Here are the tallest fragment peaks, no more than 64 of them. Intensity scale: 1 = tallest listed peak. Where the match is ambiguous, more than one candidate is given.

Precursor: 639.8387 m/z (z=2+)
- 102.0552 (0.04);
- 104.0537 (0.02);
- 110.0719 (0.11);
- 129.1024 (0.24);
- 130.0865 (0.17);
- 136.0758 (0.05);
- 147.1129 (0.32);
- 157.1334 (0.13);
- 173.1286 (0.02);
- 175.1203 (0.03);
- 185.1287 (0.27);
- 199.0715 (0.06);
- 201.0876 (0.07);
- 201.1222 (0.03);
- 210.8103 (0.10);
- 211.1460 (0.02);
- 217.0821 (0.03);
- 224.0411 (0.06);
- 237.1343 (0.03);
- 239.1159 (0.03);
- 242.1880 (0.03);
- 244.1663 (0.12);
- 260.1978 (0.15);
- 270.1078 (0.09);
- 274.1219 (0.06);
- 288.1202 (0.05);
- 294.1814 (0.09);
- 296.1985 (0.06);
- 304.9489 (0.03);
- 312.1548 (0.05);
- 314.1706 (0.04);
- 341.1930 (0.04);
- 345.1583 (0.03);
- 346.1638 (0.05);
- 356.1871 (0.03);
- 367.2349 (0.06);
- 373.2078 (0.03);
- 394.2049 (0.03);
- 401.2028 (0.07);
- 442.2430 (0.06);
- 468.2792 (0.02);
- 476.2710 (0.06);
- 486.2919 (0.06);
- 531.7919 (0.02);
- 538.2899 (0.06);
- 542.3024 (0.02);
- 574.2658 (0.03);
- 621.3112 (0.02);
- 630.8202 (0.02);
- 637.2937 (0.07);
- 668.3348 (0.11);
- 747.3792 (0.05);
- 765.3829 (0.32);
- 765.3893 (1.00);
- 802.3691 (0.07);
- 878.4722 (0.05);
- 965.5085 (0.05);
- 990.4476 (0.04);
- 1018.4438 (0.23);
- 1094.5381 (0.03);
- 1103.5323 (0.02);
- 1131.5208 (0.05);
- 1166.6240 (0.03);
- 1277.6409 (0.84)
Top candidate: IAESLPPETHGK
Estimated confidence: 99%
PTMs: none; Formula: C56H91N15O19; Mass error: +1.0 ppm; Backbone bonds with an ion: 8 of 11; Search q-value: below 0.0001; Residues whose order the peaks leave open: I1-A2, P7-E8, H10-G11
Explained peaks: 147.1129 (y1) | 341.1930 (y3) | 442.2430 (y4) | 668.3348 (y6) | 765.3893 (y7) | 878.4722 (y8) | 965.5085 (y9) | 1094.5381 (y10) | 185.1287 (b2) | 314.1706 (b3) | 401.2028 (b4) | 129.1024 (y1-H2O) | 130.0865 (y1-NH3) | 747.3792 (y7-H2O) | 157.1334 (a2) | 373.2078 (a4) | 173.1286 (internal-SL-CO) | 199.0715 (internal-ES-H2O) | 201.0876 (internal-AE) | 201.1222 (internal-SL) | 211.1460 (internal-LP) | 217.0821 (internal-ES) | 239.1159 (internal-TH) | 270.1078 (internal-AES-H2O) | 288.1202 (internal-AES) | 102.0552 (imm. E) | 110.0719 (imm. H)

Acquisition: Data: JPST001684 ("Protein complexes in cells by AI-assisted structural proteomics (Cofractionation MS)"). Sample organism: Bacillus subtilis subsp. subtilis str. 168. The protease used was trypsin. Spectra from Q Exactive.